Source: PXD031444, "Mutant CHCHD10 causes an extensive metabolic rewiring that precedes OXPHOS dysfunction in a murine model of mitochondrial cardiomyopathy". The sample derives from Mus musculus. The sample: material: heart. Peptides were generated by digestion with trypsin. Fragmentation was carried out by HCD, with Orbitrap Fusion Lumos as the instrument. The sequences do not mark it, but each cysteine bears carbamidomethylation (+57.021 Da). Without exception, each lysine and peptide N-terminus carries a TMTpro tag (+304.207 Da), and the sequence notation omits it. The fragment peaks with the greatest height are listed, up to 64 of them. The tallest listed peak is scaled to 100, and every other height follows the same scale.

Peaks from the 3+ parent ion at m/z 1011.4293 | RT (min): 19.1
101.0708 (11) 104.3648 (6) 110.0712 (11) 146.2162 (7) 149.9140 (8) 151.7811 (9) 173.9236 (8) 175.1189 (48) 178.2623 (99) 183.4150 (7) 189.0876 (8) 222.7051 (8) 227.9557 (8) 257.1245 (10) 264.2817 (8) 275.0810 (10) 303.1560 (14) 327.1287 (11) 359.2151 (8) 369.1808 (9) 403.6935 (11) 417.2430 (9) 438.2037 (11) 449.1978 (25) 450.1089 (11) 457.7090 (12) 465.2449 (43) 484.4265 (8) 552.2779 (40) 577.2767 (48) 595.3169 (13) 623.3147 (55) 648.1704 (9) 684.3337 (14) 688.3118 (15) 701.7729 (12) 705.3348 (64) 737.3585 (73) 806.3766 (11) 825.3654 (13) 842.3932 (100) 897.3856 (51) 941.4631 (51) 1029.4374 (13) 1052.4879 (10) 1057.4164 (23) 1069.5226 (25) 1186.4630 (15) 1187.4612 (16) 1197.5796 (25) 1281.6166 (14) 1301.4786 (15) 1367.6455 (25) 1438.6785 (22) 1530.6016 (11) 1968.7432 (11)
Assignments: {"175.1189": "y1 +R", "417.2430": "y3 +IE", "577.2767": "y4 +C", "705.3348": "y5 +Q", "842.3932": "y6 +H", "941.4631": "y7 +V", "1069.5226": "y8 +Q", "1197.5796": "y9 +Q", "465.2449": "b1 +C", "552.2779": "b2 +S", "623.3147": "b3 +A", "737.3585": "b4 +N", "897.3856": "b5 +C", "1057.4164": "b6 +C", "1186.4630": "b7 +E", "1301.4786": "b8 +D", "1530.6016": "b10 +TQ", "688.3118": "y5-17", "825.3654": "y6-17", "1052.4879": "y8-17", "1367.6455": "y11-64", "1438.6785": "y12-64", "595.3169": "a3", "257.1245": "internal-QQ", "275.0810": "internal-NC", "450.1089": "internal-CCE", "101.0708": "Imm-Q", "110.0712": "Imm-H", "1187.4612": "b7+i"}
Best hit: CSANCCEDTQASM[+15.9949]QQVHQCIER, near certain
Theoretical neutral mass: 3031.2635 Da
Matched intensity: 70%
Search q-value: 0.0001
Taxon: Mus musculus
Order not fixed by the main ion series: T9-Q10, A11-M13, I20-E21